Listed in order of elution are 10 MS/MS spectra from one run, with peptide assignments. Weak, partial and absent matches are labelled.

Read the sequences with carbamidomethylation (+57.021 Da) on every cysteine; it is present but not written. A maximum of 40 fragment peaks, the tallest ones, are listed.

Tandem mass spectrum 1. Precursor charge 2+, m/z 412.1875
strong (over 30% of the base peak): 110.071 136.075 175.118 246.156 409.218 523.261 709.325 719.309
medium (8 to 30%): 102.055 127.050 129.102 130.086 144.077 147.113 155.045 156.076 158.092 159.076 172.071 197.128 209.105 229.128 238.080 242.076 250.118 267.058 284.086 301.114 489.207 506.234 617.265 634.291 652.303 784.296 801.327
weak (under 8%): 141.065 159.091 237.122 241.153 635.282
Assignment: NGENYAR
Estimated probability: 0.98
Molecular formula: C33H50N12O13 | Explained intensity: 59% | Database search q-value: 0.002 | Order not shown by the fragments: none
Annotated peaks: 523.261: y4, 175.118: y1, 709.325: y6, 136.075: imm Y, 246.156: y2, 409.218: y3, 506.234: y4-NH3, 652.303: y5, 172.071: b2, 102.055: imm E, 144.077: a2, 155.045: b2-NH3, 229.128: y2-NH3, 158.092: y1-NH3, 301.114: b3, 634.291: y5-H2O, 284.086: b3-NH3, 635.282: y5-NH3

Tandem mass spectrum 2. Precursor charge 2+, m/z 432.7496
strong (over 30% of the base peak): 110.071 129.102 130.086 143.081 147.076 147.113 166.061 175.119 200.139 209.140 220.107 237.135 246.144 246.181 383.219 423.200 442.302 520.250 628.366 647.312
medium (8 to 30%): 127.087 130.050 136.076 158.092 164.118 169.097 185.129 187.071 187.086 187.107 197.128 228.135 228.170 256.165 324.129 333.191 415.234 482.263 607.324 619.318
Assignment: VHGEPVVK
Estimated probability: 0.95
Molecular formula: C39H65N11O11 | Explained intensity: 54% | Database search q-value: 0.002 | Order not shown by the fragments: G3-E4
Annotated peaks: 147.113: y1, 110.071: imm H, 129.102: y1-H2O, 237.135: b2, 383.219: y7 2+, 130.086: y1-NH3, 628.366: y6, 442.302: y4, 246.181: y2, 520.250: b5, 423.200: b4, 209.140: a2, 619.318: b6, 324.129: int. HGE, 197.128: int. PV, 187.071: int. GE, 228.170: y2-H2O

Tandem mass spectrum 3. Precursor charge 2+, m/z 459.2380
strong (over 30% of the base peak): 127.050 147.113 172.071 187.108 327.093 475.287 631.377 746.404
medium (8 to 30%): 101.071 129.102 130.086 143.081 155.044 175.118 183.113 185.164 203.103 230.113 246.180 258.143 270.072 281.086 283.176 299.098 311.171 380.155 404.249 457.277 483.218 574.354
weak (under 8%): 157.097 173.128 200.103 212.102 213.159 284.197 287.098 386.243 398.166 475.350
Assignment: no confident match

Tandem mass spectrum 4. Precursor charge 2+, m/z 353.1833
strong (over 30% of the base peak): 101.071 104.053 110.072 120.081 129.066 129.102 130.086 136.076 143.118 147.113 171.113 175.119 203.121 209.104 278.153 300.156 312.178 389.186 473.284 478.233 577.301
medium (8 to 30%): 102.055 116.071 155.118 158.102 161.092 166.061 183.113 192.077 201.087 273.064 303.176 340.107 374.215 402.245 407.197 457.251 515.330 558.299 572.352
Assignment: GAVAEMK
Estimated probability: 0.90
Molecular formula: C29H52N8O10S | Explained intensity: 47% | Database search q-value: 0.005 | Order not shown by the fragments: G1-A2
Annotated peaks: 478.233: y4, 278.153: y2, 101.071: a2, 129.102: y1-H2O, 147.113: y1, 577.301: y5, 104.053: imm M, 129.066: b2, 300.156: int. VAE, 389.186: y3-H2O, 130.086: y1-NH3, 407.197: y3, 102.055: imm E

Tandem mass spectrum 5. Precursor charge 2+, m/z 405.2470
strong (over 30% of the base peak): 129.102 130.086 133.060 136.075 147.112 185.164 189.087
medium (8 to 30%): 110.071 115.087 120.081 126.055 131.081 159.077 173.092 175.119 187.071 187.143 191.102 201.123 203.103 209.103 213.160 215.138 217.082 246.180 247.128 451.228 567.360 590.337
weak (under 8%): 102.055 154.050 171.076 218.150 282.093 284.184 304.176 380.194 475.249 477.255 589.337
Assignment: LEHALVK
Estimated probability: 0.80
Annotated peaks: 129.102: y1-H2O, 147.112: y1, 130.086: y1-NH3, 110.071: imm H, 215.138: a2, 246.180: y2, 451.228: b4, 567.360: y5, 284.184: y5 2+, 380.194: b3, 102.055: imm E

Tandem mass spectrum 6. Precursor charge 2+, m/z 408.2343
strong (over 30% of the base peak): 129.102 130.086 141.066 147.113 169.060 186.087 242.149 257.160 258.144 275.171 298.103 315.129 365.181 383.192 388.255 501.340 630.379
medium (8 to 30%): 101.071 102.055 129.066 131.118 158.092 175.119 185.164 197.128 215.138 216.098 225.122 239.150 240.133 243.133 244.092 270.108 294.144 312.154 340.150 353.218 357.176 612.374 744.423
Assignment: GQELIQK
Estimated probability: 0.85
Molecular formula: C35H62N10O12 | Explained intensity: 68% | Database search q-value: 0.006 | Order not shown by the fragments: G1-Q2
Annotated peaks: 258.144: y2-NH3, 388.255: y3, 186.087: b2, 275.171: y2, 169.060: b2-NH3, 147.113: y1, 129.102: y1-H2O, 257.160: y2-H2O, 242.149: int. IQ, 130.086: y1-NH3, 501.340: y4, 630.379: y5, 315.129: b3, 298.103: b3-NH3, 243.133: int. EL, 225.122: int. EL-H2O, 101.071: imm Q, 215.138: int. EL-CO, 158.092: a2, 612.374: y5-H2O, 102.055: imm E

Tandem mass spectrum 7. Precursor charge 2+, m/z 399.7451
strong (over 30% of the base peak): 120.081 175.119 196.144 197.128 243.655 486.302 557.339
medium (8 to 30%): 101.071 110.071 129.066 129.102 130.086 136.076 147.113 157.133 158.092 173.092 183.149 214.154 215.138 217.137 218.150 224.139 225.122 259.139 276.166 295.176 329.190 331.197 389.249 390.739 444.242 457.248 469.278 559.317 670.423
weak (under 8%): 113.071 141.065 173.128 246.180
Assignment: QLAPLTR
Estimated probability: 0.99
Molecular formula: C35H63N11O10 | Explained intensity: 59% | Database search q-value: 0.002 | Order not shown by the fragments: none
Annotated peaks: 486.302: y4, 557.339: y5, 243.655: y4 2+, 175.119: y1, 197.128: int. LT-H2O, 390.739: parent-H2O 2+, 224.139: b2-H2O, 214.154: a2, 389.249: y3, 276.166: y2, 158.092: y1-NH3, 295.176: b3-H2O, 670.423: y6, 225.122: b2-NH3, 101.071: a1, 469.278: y4-NH3, 259.139: y2-NH3, 215.138: int. LT

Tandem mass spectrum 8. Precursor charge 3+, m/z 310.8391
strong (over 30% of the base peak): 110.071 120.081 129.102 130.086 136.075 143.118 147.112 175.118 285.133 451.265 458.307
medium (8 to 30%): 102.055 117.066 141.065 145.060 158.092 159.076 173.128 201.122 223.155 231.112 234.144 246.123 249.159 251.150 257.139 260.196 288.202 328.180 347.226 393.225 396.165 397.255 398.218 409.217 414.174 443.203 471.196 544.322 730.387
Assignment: LSGEFHLK
Estimated probability: 0.98
Molecular formula: C43H67N11O12 | Explained intensity: 40% | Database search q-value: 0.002 | Order not shown by the fragments: G3-E4
Annotated peaks: 110.071: imm H, 120.081: imm F, 147.112: y1, 129.102: y1-H2O, 130.086: y1-NH3, 544.322: y4, 102.055: imm E, 260.196: y2, 730.387: y6, 397.255: y3, 414.174: int. EFH, 173.128: a2, 396.165: int. EFH-H2O, 398.218: int. FHL, 409.217: y7 2+, 471.196: int. GEFH, 328.180: y5-H2O 2+, 201.122: b2

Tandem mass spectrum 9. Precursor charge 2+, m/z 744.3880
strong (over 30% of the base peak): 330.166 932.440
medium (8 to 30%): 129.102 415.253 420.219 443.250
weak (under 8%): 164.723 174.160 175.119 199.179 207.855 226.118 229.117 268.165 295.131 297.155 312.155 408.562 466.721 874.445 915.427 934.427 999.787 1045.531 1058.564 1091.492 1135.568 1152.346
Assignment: ITDLLPGGSVDSGTR
Estimated probability: 0.90
Molecular formula: C62H106N18O24 | Explained intensity: 74% | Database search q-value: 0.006 | Order not shown by the fragments: I1-D3, P6-D11, S12-T14
Annotated peaks: 932.440: y10, 330.166: b3, 443.250: b4, 420.219: y4, 415.253: a4, 312.155: b3-H2O, 175.119: y1, 229.117: int. DL, 1045.531: y11, 268.165: int. LPG, 466.721: y10 2+, 915.427: y10-NH3

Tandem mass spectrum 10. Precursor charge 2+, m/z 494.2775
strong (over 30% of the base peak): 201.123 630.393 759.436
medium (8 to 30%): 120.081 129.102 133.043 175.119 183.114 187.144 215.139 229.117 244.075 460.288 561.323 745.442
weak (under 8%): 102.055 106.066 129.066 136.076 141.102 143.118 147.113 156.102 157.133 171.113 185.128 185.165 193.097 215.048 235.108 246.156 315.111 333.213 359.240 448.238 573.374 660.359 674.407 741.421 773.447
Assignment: DIEGLTLAR
Estimated probability: 0.99
Molecular formula: C42H74N12O15 | Explained intensity: 62% | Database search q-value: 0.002 | Order not shown by the fragments: D1-I2
Annotated peaks: 201.123: a2, 759.436: y7, 630.393: y6, 460.288: y4, 229.117: b2, 175.119: y1, 187.144: int. LT-CO, 215.139: int. LT, 143.118: int. GL-CO, 741.421: y7-H2O, 246.156: y2, 185.128: int. LA, 359.240: y3, 171.113: int. GL, 102.055: imm E, 573.374: y5, 157.133: int. LA-CO

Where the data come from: Digestion was done with trypsin. Which instrument? Q Exactive.